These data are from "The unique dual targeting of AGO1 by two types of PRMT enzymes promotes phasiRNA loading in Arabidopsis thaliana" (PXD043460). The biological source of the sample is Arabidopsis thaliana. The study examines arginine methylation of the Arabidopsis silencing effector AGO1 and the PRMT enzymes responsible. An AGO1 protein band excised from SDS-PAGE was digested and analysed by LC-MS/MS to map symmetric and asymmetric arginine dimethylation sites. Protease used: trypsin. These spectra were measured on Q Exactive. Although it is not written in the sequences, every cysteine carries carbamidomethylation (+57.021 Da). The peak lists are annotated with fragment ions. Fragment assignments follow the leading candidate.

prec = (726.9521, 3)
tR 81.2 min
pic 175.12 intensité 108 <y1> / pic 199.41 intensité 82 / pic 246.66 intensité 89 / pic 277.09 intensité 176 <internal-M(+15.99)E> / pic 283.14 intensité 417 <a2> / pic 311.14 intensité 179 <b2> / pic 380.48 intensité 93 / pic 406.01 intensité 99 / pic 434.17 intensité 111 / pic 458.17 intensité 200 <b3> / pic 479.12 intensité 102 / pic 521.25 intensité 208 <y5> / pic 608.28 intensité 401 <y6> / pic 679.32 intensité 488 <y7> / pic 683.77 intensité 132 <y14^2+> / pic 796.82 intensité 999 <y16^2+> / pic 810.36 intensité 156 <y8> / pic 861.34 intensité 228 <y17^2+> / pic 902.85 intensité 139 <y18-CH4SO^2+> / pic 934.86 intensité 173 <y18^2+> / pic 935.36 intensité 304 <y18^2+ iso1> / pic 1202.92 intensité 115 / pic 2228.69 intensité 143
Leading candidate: FYM(+15.99)EPETSDSGSMASGSMAR plus a sodium ion in place of a proton (+21.982 Da), site not determined
Probability correct: 40%